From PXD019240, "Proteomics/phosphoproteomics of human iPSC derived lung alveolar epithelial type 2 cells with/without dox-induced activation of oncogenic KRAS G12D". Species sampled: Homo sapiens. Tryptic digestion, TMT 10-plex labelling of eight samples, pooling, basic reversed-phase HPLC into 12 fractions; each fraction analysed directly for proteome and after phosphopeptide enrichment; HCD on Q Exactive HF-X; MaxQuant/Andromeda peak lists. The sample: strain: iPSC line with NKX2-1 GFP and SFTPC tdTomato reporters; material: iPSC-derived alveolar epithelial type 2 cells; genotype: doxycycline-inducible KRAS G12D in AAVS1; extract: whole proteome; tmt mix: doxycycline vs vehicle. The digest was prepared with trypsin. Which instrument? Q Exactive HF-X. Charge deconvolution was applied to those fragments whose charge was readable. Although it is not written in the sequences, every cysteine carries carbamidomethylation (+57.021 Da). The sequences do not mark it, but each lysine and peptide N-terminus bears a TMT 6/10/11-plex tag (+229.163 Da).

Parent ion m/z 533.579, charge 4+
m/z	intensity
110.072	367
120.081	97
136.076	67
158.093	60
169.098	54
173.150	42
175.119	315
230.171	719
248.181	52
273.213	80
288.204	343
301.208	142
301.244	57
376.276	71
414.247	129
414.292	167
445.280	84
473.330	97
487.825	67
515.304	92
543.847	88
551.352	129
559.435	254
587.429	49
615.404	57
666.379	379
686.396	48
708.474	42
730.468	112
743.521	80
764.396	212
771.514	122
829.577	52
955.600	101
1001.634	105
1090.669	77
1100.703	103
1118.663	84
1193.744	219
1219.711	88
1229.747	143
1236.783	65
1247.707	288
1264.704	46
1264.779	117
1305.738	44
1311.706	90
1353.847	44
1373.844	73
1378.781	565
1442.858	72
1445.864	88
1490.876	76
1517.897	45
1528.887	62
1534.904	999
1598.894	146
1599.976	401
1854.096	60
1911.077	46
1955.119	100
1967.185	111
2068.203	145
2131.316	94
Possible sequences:
1. AIHDLGKAHGSLKP 0.99
Elemental formula: C88[13C]12H166N23[15N]3O24
Monoisotopic mass: 2130.2882 Da
Intensity explained: 28%
Protein match: Protein HTATIP2 (HTATIP2, Q9BUP3)
Species: Homo sapiens
Observed mass: 2130.287 Da
Stretches of unproven order: L5-K7, G10-L12, K13-P14
Peak annotations: {"110.072": "Imm-H", "230.171": "cleaved tag", "273.213": "a1", "301.208": "b1", "414.292": "b2", "473.330": "y2", "551.352": "b3", "666.379": "b4", "730.468": "y5", "1193.744": "b7", "1236.783": "a8", "1264.779": "b8"}